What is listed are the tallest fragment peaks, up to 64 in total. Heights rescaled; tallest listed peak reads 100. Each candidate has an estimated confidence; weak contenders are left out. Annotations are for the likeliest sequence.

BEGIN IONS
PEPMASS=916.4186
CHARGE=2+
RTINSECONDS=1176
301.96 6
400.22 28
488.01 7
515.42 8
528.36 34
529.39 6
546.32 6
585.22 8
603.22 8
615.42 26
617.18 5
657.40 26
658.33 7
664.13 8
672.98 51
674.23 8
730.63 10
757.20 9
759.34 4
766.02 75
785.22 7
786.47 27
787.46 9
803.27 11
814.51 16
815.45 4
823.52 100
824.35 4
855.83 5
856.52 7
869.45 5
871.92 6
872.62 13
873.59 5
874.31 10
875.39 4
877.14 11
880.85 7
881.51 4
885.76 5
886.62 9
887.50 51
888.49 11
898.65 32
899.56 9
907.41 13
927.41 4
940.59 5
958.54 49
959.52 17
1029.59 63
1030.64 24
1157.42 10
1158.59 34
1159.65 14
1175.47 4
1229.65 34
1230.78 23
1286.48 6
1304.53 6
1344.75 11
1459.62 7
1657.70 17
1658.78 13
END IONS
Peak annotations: [(400.22, "y3"), (528.36, "y4"), (657.40, "y5"), (786.47, "y6"), (887.50, "y7"), (958.54, "y8"), (1029.59, "y9"), (515.42, "y9(2+)"), (1158.59, "y10"), (1229.65, "y11"), (615.42, "y11(2+)"), (1344.75, "y12"), (672.98, "y12(2+)"), (1459.62, "y13"), (730.63, "y13(2+)"), (766.02, "y14(2+)"), (823.52, "y15(2+)"), (880.85, "y16(2+)"), (301.96, "b3"), (603.22, "b6"), (674.23, "b7"), (803.27, "b8"), (874.31, "b9"), (1175.47, "b12"), (1304.53, "b13"), (1657.70, "b16"), (869.45, "y7-H2O"), (940.59, "y8-H2O"), (814.51, "y15-H2O(2+)"), (871.92, "y16-H2O(2+)"), (585.22, "b6-H2O"), (785.22, "b8-H2O"), (927.41, "b10-H2O"), (1157.42, "b12-H2O"), (1286.48, "b13-H2O"), (907.41, "prec-H2O(2+)"), (529.39, "y4 isotope"), (658.33, "y5 isotope"), (787.46, "y6 isotope"), (875.39, "b9 isotope"), (888.49, "y7 isotope"), (959.52, "y8 isotope"), (1030.64, "y9 isotope"), (1159.65, "y10 isotope"), (1230.78, "y11 isotope"), (1658.78, "b16 isotope")]
Match: ADDADDAEAATEEKPKR
Probability: 99%
Could also be: n/a
Modified residues: none
Chemical formula: C73H118N22O33
Monoisotopic mass: 1830.8232 Da
Error: -0.3 ppm
Share of listed intensity explained: 86%
Source protein: Trigger factor (tig, A0A1M6FL79)
Residues: 441-457
Observed mass: 1830.823 Da
Order taken from the database: P15-K16

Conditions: Sample details: medium: YCFA medium. Proteins were cut into peptides with trypsin. The method of fragmentation was CID. The fragment scans are low resolution (about ±0.5 m/z).